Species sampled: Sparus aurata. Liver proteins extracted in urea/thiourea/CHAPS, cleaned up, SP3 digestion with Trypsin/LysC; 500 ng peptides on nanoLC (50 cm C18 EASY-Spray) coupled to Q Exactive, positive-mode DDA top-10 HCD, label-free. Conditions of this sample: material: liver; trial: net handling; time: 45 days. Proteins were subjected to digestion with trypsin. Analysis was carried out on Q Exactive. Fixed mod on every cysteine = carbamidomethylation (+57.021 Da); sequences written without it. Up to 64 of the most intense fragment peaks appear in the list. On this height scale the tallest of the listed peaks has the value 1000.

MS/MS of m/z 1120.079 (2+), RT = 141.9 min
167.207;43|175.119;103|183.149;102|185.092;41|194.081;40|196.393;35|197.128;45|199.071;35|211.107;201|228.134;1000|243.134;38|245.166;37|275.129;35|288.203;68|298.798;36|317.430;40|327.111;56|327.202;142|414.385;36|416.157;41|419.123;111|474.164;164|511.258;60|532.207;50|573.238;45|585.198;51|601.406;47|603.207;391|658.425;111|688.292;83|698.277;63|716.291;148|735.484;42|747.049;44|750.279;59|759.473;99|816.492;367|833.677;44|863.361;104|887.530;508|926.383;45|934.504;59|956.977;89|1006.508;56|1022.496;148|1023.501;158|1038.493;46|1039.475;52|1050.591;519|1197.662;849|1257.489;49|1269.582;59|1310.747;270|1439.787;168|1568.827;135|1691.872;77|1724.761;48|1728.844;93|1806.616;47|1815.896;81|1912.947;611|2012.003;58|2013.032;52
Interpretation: VQVPSCEEIFYAGTGSLLLR, 99%
Modifications: only the fixed ones
Chemical formula: C100H159N25O31S
Monoisotopic mass: 2238.1355 Da
Bond coverage: 15 of 19
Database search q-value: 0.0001
Source protein: Coatomer subunit alpha (COPA, A0A671W9R9)
Location: 448-467
Protein's organism: Sparus aurata
Precursor neutral mass: 2238.143 Da
Fragment annotation: 228.134 -> b2, 1197.662 -> y11, 1912.947 -> y17, 1050.591 -> y10, 887.530 -> y9, 603.207 -> internal-PSCEE, 816.492 -> y8, 1310.747 -> y12, 211.107 -> b2-NH3, 1439.787 -> y13, 474.164 -> internal-PSCE, 716.291 -> internal-PSCEEI, 327.202 -> b3, 1568.827 -> y14, 419.123 -> internal-CEE, 658.425 -> y6, 175.119 -> y1, 759.473 -> y7, 956.977 -> y17++, 1815.896 -> y16, 288.203 -> y2, 2012.003 -> y18, 1006.508 -> y18++, 532.207 -> internal-CEEI, 601.406 -> y5, 197.128 -> internal-VP, 185.092 -> internal-PS, 243.134 -> internal-EI